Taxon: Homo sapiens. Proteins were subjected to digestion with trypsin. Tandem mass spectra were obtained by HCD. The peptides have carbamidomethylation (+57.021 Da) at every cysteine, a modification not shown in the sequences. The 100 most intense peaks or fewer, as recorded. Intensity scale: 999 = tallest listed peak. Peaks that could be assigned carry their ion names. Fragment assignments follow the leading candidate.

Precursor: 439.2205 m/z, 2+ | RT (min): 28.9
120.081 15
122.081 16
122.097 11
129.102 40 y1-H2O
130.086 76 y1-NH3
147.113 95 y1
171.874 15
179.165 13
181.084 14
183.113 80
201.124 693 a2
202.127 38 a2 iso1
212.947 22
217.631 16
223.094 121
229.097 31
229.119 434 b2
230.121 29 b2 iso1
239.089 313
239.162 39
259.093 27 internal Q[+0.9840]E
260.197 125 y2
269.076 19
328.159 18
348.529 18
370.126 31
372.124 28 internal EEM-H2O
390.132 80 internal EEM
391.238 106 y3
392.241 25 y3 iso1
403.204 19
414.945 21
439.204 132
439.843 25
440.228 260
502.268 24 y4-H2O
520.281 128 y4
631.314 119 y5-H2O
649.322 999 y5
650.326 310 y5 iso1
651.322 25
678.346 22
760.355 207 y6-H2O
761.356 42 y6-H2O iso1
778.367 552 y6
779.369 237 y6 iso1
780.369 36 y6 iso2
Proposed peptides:
1. VQ[+0.9840]EEMLK, 99%
Precursor mass error: +0.2 ppm; Explained intensity: 77%; Protein: Guanylate-binding protein 4 (GBP4, Q96PP9); Location: 570-576; Protein's organism: Homo sapiens; Measured neutral mass: 876.426 Da; Order not fixed by the main ion series: none